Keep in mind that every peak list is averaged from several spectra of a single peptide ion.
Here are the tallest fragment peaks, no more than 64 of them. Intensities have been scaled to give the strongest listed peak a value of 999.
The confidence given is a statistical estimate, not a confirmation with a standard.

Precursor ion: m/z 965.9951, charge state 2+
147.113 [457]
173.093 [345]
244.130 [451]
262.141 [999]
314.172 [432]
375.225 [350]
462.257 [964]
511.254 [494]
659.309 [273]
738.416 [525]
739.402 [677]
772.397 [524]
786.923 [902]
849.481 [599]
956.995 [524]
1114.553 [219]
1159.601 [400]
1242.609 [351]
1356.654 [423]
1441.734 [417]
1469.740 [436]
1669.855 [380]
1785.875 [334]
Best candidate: TAADSGRLPTGSGANISIDK
Reliability: very high, 99%
Modifications: none; Backbone bonds with an ion: 12 of 19; Protein: 4-diphosphocytidyl-2-C-methyl-D-erythritol kinase (ispE, P62615); Order taken from the database: T1-A2, S5-R7, P9-S12, G13-A14
Fragment matches:
147.113  y1
262.141  y2
375.225  y3
462.257  y4
1159.601  y12
786.923  y16²⁺
173.093  b2
244.130  b3
659.309  b7
772.397  b8
1114.553  b12
1242.609  b14
1356.654  b15
1469.740  b16
1669.855  b18
1441.734  a16
956.995  p-H2O²⁺

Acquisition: Sample origin: Escherichia coli. Fragmentation | HCD.